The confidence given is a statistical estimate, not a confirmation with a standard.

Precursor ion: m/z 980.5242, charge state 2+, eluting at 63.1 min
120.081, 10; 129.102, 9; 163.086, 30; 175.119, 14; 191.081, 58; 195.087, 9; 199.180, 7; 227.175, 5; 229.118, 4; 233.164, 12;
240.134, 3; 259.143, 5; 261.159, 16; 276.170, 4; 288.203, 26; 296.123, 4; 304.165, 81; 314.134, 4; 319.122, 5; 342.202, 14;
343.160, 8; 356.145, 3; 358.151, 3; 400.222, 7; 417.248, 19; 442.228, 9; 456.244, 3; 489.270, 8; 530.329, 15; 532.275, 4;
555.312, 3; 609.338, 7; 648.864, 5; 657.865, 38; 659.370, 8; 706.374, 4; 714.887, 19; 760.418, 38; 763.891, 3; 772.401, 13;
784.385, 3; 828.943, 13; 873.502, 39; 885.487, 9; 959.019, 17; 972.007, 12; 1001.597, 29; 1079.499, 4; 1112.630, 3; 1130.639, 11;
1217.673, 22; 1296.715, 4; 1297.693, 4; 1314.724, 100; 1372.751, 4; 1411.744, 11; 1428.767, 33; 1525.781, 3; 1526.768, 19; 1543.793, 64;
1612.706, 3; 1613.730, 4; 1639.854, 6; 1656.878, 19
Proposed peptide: (+43.01)-FLIDNPSEKITEIELR
Reliability: firm, 99%
Calculated mass: 1959.0313 Da | Intensity explained: 89% | Bonds covered: 15 of 15 | Observed mass: 1959.034 Da
Labelled peaks:
ion	m/z
y1 +R	175.12
y2 +L	288.20
y4 +IE	530.33
y5 +E	659.37
y6 +T	760.42
y7 +I	873.50
y8 +K	1001.60
y9 +E	1130.64
y10 +S	1217.67
y10++	609.34
y11 +P	1314.72
y11++	657.87
y12 +N	1428.77
y12++	714.89
y14 +ID	1656.88
y14++	828.94
y15++ +L	885.49
b1 +(+43.01)-F	191.08
b2 +L	304.17
b3 +I	417.25
b4 +D	532.28
b13	1543.79
b13++	772.40
y3-NH3	400.22
y9-H2O	1112.63
y11-H2O	1296.72
y11-NH3	1297.69
y11-H2O++	648.86
y12-NH3	1411.74
y12-NH3++	706.37
y14-NH3	1639.85
b13-H2O	1525.78
b13-NH3	1526.77
b13-NH3++	763.89
a1	163.09
a2	276.17
parent-NH3++	972.01
int(LI-CO)	199.18
int(LI)	227.18
int(ID)	229.12
int(PSE-H2O)	296.12
int(PSE)	314.13
int(LID)	342.20
int(IDN)	343.16
int(PSEK)	442.23
int(LIDN)	456.24
int(PSEKI)	555.31
imm. F	120.08

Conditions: Origin (species): Homo sapiens. Sample conditions: clinical group: histologically normal; time: fetal; material: testis; extract: basic reversed-phase peptide fractionation; method: basic reversed-phase fractionation, LTQ Orbitrap Elite; fraction: 11. Enzyme: trypsin. Method used for fragmentation: HCD.